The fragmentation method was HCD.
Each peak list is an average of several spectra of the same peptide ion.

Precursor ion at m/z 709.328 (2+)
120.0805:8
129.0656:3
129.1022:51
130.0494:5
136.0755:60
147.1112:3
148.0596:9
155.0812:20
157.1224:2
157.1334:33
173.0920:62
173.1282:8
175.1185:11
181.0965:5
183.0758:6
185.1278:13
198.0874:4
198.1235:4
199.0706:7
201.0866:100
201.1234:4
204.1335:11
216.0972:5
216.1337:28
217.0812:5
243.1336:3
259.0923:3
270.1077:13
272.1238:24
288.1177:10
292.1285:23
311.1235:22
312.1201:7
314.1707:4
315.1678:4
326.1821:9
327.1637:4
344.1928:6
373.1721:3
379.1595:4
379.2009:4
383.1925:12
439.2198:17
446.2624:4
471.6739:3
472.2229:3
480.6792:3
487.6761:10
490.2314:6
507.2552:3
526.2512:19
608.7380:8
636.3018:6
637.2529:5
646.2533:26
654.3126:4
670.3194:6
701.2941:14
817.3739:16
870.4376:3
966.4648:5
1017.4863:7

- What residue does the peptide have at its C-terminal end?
  E, that is, glutamate.

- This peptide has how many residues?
  Peptide length = 12 residues.

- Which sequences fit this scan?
  AEAESLYQSKYE
Estimated probability: 99%

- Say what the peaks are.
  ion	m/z
y1-H2O	130.05
Imm-Y	136.08
y1	148.06
a2	173.09
internal-SL-CO	173.13
b2-H2O	183.08
internal-QS-H2O	198.09
internal-SK-H2O	198.12
internal-ES-H2O	199.07
b2	201.09
internal-SL	201.12
internal-QS	216.10
internal-SK	216.13
internal-ES	217.08
internal-AES-H2O	270.11
b3	272.12
internal-AES	288.12
internal-YQ	292.13
y2	311.12
internal-QSK-H2O	326.18
internal-QSK	344.19
internal-YQS	379.16
internal-SKY	379.20
y3	439.22
internal-YQSK	507.26
y4	526.25
y5-H2O	636.30
y5	654.31
y6	817.37
y8	1017.49

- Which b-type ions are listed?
  b2 and b3.